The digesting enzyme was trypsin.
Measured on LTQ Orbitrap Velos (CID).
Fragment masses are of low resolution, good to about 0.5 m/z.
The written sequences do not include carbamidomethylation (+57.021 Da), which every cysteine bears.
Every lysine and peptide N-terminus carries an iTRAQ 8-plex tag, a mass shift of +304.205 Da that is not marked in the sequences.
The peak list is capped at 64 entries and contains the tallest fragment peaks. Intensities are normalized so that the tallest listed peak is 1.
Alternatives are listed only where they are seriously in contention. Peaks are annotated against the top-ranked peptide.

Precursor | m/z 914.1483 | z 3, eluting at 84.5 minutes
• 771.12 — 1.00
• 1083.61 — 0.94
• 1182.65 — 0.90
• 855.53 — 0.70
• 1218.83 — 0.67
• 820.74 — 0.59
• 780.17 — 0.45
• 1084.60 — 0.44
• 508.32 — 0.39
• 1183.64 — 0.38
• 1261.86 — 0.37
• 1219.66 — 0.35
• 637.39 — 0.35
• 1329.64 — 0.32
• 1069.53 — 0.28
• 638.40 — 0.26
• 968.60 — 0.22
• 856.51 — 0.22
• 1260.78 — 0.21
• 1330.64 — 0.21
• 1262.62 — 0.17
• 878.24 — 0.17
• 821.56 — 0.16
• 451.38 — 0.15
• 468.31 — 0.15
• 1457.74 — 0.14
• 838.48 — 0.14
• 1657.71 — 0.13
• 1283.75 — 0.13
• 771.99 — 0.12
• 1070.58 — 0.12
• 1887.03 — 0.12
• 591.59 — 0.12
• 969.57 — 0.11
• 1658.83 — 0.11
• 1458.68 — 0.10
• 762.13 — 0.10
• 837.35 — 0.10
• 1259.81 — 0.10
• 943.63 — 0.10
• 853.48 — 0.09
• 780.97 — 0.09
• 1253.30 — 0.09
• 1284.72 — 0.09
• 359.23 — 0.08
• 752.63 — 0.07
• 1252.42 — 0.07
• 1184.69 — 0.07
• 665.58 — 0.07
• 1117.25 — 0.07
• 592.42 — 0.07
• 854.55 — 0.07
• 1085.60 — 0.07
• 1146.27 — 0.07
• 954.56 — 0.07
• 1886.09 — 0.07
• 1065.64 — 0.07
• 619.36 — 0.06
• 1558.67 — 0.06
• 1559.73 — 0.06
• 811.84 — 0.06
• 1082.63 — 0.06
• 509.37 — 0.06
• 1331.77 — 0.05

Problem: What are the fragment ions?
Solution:
  451.38 y1+
  468.31 b1+
  508.32 y2+
  509.37 y2+ isotope
  619.36 y3-H2O+
  637.39 y3+
  665.58 b9++
  752.63 b4+
  771.12 b11-H2O++ or y10-H2O++
  780.17 y10++ or b11++
  820.74 b12-H2O++
  838.48 y4-NH3+
  853.48 b5+
  855.53 y4+
  856.51 y4+ isotope
  878.24 b13-H2O++
  943.63 b14++
  954.56 b6+
  968.60 y5+
  969.57 y5+ isotope
  1065.64 y6-H2O+
  1069.53 b7+
  1070.58 b7+ isotope
  1083.61 y6+
  1084.60 y6+ isotope
  1117.25 b16++
  1182.65 y7+ or b8+
  1283.75 y8+
  1284.72 y8+ isotope
  1329.64 b9+
  1330.64 b9+ isotope
  1457.74 b10+
  1458.68 b10+ isotope
  1886.09 b14+

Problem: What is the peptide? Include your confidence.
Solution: {"YGINTTDIFQTVDLW[Dioxidation]EGK": "90%"}

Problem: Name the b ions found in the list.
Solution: b1, b4, b5, b6, b7, b9, b10, b14 and b16.

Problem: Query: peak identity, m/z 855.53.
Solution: m/z 855.53 represents y4+, namely the last 4 residues (WEGK), charge 1+.

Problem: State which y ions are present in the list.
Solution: y1, y2, y3, y4, y5, y6 and y8.